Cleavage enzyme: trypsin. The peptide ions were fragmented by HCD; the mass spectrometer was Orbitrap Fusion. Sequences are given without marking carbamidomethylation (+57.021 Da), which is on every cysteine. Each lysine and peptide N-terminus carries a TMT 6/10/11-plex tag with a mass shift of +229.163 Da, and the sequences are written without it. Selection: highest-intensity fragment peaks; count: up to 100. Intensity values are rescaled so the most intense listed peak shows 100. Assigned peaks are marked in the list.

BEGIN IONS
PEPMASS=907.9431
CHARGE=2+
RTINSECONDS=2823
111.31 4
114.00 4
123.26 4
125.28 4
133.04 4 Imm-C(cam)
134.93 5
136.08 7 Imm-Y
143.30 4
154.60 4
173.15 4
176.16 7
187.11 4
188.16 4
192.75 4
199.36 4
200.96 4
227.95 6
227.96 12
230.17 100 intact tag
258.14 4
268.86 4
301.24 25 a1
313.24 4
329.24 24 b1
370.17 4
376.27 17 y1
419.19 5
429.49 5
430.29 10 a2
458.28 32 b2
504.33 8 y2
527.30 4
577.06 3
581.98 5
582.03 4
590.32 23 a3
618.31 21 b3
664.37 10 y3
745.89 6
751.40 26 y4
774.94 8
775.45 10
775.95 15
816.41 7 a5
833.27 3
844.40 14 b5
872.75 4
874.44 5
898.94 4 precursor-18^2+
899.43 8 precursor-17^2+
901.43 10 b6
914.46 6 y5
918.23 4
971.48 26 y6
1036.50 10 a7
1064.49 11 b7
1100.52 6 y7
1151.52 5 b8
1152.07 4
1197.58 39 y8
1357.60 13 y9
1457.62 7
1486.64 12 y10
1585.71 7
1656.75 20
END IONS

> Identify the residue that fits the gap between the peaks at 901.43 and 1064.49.
The spacing comes out at 163.06. That corresponds to tyrosine (Y), residue mass 163.06.

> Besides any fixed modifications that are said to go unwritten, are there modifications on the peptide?
No, none to report.

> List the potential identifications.
1. VECPEGYSCQK [high, 99%]